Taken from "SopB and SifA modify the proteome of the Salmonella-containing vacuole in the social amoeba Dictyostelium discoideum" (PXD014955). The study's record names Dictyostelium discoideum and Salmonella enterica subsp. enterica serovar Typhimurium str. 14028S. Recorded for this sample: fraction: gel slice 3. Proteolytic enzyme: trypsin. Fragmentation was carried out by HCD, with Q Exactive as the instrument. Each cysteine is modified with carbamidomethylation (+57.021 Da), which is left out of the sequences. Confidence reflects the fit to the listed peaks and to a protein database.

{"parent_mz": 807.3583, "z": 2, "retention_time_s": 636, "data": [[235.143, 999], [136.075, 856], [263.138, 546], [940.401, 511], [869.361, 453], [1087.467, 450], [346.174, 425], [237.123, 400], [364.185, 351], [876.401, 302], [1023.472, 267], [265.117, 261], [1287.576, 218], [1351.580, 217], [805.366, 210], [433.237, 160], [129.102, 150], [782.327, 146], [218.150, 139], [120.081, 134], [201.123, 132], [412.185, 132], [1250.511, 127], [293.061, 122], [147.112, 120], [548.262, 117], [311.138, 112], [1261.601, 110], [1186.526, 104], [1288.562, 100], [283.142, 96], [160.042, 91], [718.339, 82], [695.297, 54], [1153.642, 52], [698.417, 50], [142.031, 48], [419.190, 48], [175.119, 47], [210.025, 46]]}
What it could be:
- YVTYFASSM[Oxidation]DSQAK - 99%
Error: -3.6 ppm; Share of listed intensity explained: 91%; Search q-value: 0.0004; From protein: Aminopeptidase (DDB_G0273419, Q557I4); Location: 948-961; Precursor neutral mass: 1612.702 Da; Order not fixed by the main ion series: Y1-V2, S11-Q12
Ion assignments:
| m/z | ion |
|---|---|
| 235.143 | a2 |
| 136.075 | Imm-Y |
| 263.138 | b2 |
| 940.401 | y9 |
| 869.361 | y8 |
| 1087.467 | y10 |
| 346.174 | b3-H2O |
| 237.123 | int. TY-CO |
| 364.185 | b3 |
| 876.401 | y9-CH4SO |
| 1023.472 | y10-CH4SO |
| 265.117 | int. TY |
| 1287.576 | y12-CH4SO |
| 1351.580 | y12 |
| 805.366 | y8-CH4SO |
| 433.237 | y4 |
| 129.102 | y1-H2O |
| 782.327 | y7 |
| 218.150 | y2 |
| 120.081 | Imm-F |
| 201.123 | y2-NH3 |
| 412.185 | int. TYF |
| 1250.511 | b11-H2O |
| 147.112 | y1 |
| 548.262 | y5 |
| 311.138 | int. YF |
| 1186.526 | y11-CH4SO |
| 283.142 | int. YF-CO |
| 695.297 | y6 |